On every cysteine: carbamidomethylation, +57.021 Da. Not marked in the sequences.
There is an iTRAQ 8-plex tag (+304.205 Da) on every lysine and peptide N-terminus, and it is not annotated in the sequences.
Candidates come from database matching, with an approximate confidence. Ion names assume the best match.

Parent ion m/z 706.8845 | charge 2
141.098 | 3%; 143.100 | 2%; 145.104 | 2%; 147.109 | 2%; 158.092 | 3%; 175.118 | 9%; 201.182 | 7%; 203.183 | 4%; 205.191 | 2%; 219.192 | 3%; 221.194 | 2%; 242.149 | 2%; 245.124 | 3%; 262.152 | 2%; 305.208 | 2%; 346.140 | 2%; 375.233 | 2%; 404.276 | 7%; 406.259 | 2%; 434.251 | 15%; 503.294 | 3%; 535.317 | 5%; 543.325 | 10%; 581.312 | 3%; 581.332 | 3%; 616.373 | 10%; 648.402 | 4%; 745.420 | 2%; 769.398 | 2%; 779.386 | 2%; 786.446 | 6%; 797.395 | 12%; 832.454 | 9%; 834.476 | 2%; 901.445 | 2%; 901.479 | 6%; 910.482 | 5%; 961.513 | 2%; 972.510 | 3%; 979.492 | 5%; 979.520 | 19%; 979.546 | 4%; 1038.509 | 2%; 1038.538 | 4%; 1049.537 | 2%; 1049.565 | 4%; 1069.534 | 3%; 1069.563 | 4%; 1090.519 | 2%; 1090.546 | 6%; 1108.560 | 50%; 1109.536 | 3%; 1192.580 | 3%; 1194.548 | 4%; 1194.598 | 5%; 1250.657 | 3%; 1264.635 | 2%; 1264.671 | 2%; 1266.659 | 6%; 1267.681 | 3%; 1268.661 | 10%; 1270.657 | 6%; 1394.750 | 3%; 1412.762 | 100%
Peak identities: y1 +R at 175.118, y2 +S at 262.152, y3 +L at 375.233, y4 +Q at 503.294, y5 +I at 616.373, y6 +E at 745.420, y7 +S at 832.454, y8 +F at 979.520, b1 +E at 434.251, b2 +F at 581.332, b4 +SE at 797.395, b5 +I at 910.482, b6 +Q at 1038.538, y1-NH3 at 158.092, y2-NH3 at 245.124, y8-H2O at 961.513, b4-H2O at 779.386, a1 at 406.259, a4 at 769.398, prec at 1412.762
Candidate: EFSEIQLSR
Probability: 0.99
Modifications: only the fixed ones | Formula: C55[13C]7H101N16[15N]O20 | Precursor mass error: -4.9 ppm | Explained intensity: 49% | From protein: Monofunctional C1-tetrahydrofolate synthase, mitochondrial (Mthfd1l, Q3V3R1) | Position in protein: 530-538 | Taxon: Mus musculus | Neutral mass: 1411.754 Da

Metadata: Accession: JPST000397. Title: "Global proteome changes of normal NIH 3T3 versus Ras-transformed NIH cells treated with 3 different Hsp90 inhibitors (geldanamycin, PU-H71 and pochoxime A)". In terms of species, the sample is from Mus musculus. Sample conditions: material: cultured fibroblast cells; time: 24 h treatment; medium: DMEM with 10% fetal bovine serum; mixed in run: normal NIH-3T3 and Ras-transformed NIH-3T3 cells treated with vehicle (DMSO), geldanamycin, PU-H71 or pochoxime A. The peptides come from proteins digested with trypsin. Spectrometer: TripleTOF 5600.